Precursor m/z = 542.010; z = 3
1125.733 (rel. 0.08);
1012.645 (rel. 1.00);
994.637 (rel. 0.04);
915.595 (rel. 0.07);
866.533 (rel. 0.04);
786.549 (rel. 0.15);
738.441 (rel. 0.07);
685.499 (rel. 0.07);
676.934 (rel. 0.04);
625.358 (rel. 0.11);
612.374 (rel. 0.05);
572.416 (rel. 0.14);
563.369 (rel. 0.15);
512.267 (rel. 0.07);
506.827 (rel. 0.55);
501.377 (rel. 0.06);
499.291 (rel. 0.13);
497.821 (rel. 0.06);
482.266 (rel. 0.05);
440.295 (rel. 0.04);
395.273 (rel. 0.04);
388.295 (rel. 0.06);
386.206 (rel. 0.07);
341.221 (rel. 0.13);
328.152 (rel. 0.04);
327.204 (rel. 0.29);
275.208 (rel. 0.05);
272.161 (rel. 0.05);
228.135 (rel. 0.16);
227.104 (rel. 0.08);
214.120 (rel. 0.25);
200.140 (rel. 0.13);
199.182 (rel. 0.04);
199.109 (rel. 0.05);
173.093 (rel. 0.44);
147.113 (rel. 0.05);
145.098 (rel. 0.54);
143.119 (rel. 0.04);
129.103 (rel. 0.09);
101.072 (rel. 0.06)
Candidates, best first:
1. TAVNLLPETLAILKK [99%]
Explained intensity: 93%; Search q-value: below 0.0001; Precursor neutral mass: 1623.008 Da; Stretches of unproven order: T1-A2
Ions assigned: 129.103 is y1-H2O; 145.098 is a2; 147.113 is y1; 173.093 is b2; 199.109 is internal-PE-CO; 200.140 is internal-NL-CO; 214.120 is internal-VN; 227.104 is internal-PE; 228.135 is internal-NL; 272.161 is b3; 275.208 is y2; 327.204 is internal-VNL; 328.152 is internal-PET; 341.221 is internal-NLL; 386.206 is b4; 388.295 is y3; 482.266 is b5-NH3; 497.821 is y9-H2O^2; 499.291 is b5; 501.377 is y4; 506.827 is y9^2; 563.369 is y10^2; 572.416 is y5; 612.374 is b6; 625.358 is internal-PETLAI; 676.934 is y12^2; 685.499 is y6; 786.549 is y7; 915.595 is y8; 994.637 is y9-H2O; 1012.645 is y9; 1125.733 is y10

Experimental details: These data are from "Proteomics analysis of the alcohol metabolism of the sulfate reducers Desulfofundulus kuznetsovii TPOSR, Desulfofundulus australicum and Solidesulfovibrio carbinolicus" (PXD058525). The sample: material: cells; genotype: wild type; treatment: electron donor: ethanol; dose: 20 mM; medium: sulfate basal medium with cobalt and vitamin B12; time: mid-exponential phase. The sample was digested using trypsin. MS instrument: Orbitrap Exploris 480 | fragmentation: HCD.